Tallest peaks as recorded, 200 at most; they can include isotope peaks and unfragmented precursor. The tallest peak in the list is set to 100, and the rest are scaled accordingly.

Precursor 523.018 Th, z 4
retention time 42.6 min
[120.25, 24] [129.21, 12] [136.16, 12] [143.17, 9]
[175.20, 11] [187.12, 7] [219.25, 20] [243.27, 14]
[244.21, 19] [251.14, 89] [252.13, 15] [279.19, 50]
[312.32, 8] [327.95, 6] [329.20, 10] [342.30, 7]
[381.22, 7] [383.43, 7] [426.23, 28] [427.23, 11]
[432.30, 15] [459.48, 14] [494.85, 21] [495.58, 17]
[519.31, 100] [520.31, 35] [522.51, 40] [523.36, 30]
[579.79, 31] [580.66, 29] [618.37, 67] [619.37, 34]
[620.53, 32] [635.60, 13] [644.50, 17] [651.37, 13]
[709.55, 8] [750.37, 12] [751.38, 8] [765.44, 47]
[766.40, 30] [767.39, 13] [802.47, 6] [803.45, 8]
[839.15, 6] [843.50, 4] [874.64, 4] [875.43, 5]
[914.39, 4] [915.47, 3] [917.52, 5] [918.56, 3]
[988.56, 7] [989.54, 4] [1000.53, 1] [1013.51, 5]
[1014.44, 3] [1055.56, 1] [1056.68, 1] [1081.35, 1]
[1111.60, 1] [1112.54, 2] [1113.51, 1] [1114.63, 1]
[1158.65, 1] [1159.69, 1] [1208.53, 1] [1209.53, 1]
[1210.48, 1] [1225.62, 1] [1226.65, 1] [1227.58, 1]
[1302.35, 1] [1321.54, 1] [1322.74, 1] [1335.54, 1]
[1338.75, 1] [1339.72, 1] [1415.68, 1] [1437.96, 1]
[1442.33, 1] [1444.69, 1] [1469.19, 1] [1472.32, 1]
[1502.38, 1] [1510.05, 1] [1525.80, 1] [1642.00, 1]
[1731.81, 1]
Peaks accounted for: 175.20 [y1 +R] | 917.52 [y7] | 459.48 [y7^2] | 1158.65 [y10 +GLA] | 579.79 [y10^2] | 839.15 [y14^2] | 874.64 [y15^2 +A] | 243.27 [b2 +LE] | 342.30 [b3 +V] | 494.85 [b9^2 or y8^2] | 635.60 [y11-H2O^2 or b12-H2O^2] | 644.50 [y11^2 or b12^2] | 918.56 [y7 M+1] | 1159.69 [y10 M+1]
Best match: LEVAMEEEGLADEEKKLR
Assignment confidence: 90%
Modifications: none; Monoisotopic mass: 2088.0409 Da; Backbone bonds with an ion: 6 of 17; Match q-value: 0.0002; Organism: Mus musculus; Precursor neutral mass: 2088.043 Da; Stretches of unproven order: L1-E2, M5-E8, G9-A11, D12-L17

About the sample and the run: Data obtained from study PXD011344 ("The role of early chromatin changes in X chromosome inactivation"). Derived from Mus musculus. Sample conditions: strain: TX1072 female embryonic stem cell line or derived clone; material: embryonic stem cell nuclear extract; extract: anti-FLAG immunoprecipitation, on-bead digest. The protein sample was treated with trypsin for digestion. MS instrument: Orbitrap Fusion | fragmentation: HCD. Fragments were measured at unit resolution, so match them within 0.5 m/z.